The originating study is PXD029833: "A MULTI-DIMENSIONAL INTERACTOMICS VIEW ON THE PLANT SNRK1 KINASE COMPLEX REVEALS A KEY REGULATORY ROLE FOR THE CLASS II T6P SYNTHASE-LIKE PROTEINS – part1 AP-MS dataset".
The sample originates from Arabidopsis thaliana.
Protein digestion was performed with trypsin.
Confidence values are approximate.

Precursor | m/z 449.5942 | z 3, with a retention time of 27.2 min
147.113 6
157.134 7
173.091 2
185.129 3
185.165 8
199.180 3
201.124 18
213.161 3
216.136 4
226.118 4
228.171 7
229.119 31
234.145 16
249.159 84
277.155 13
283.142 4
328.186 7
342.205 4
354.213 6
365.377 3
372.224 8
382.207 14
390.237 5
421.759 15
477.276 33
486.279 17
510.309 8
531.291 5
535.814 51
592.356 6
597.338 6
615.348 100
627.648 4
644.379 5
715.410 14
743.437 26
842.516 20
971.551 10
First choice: YIVEVKPQGVSK, probability 0.99
Modifications: none
Formula: C62H103N15O18
Theoretical neutral mass: 1345.7606 Da
Matched intensity: 93%
Cleavages seen: 9 of 11
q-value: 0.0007
Taxon: Arabidopsis thaliana
Neutral mass: 1345.761 Da
Termini: one end was not made by the enzyme
Order not fixed by the main ion series: P7-Q8, G9-V10
Fragment annotation: [(147.11, "y1"), (185.17, "internal-IV-CO"), (201.12, "internal-VE-CO"), (213.16, "internal-IV"), (216.14, "y2-H2O"), (226.12, "internal-PQ"), (228.17, "internal-VK"), (229.12, "internal-VE"), (234.15, "y2"), (249.16, "a2"), (277.16, "b2"), (283.14, "internal-PQG"), (328.19, "internal-VEV"), (342.21, "internal-IVE"), (354.21, "internal-KPQ"), (372.22, "y7²⁺"), (382.21, "internal-PQGV"), (390.24, "y4"), (421.76, "y8²⁺"), (477.28, "y9-H2O²⁺"), (486.28, "y9²⁺"), (535.81, "y10²⁺"), (592.36, "y11²⁺"), (597.34, "y6-H2O"), (615.35, "y6"), (715.41, "b6-NH3"), (743.44, "y7"), (842.52, "y8"), (971.55, "y9")]